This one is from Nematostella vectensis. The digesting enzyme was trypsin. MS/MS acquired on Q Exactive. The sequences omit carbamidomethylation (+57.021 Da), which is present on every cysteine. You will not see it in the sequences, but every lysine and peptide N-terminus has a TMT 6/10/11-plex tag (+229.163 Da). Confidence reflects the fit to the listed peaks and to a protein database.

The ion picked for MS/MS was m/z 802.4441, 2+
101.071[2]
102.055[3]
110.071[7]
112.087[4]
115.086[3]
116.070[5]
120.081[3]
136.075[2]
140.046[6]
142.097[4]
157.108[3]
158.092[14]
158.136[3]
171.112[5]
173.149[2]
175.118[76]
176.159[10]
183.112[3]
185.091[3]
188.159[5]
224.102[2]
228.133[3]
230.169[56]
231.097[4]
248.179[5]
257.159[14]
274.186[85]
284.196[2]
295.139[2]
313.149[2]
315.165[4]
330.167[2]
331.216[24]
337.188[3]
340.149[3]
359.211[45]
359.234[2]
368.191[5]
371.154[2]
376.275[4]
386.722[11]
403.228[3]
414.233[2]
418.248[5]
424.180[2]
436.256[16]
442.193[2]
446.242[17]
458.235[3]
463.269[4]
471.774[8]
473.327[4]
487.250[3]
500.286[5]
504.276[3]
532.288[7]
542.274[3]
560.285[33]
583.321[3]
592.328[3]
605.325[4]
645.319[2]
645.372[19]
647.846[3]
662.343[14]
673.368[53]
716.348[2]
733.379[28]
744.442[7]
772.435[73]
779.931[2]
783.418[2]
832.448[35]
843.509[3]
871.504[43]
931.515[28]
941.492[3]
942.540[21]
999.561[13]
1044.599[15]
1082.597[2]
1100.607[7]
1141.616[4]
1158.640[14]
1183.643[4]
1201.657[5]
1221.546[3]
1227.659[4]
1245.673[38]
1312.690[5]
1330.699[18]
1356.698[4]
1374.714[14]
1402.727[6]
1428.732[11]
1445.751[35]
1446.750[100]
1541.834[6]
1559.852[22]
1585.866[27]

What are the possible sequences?
ESNLVVAGTTEVR
Confidence: confident, 99%

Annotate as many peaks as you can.
102.055,immonium E
112.087,immonium R-NH3
157.108,y1-H2O
158.092,y1-NH3
171.112,int. VA
175.118,y1
228.133,int. NL
230.169,intact tag
231.097,int. TE
257.159,y2-NH3
274.186,y2
315.165,int. SNL
330.167,int. TEV
331.216,a1
359.211,b1
403.228,y3
414.233,int. SNLV
418.248,a2
446.242,b2
487.250,y4-NH3
504.276,y4
532.288,a3
542.274,b3-H2O
560.285,b3
605.325,y5
645.319,y6-NH3
645.372,a4
662.343,y6
673.368,b4
716.348,y7-NH3
733.379,y7
744.442,a5
772.435,b5
832.448,y8
843.509,a6
871.504,b6
931.515,y9
942.540,b7
999.561,b8
1044.599,y10
1082.597,b9-H2O
1100.607,b9
1141.616,y11-NH3
1158.640,y11
1183.643,b10-H2O
1201.657,b10
1227.659,y12-H2O
1245.673,y12
1312.690,b11-H2O
1330.699,b11

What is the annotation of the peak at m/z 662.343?
The ion observed at m/z 662.343 is y6. It represents the last 6 residues (GTTEVR), charge 1+.

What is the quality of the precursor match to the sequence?
Referenced to the computed m/z of 802.4463, the error is -2.7 ppm.

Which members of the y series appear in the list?
y1, y2, y3, y4, y5, y6, y7, y8, y9, y10, y11 and y12.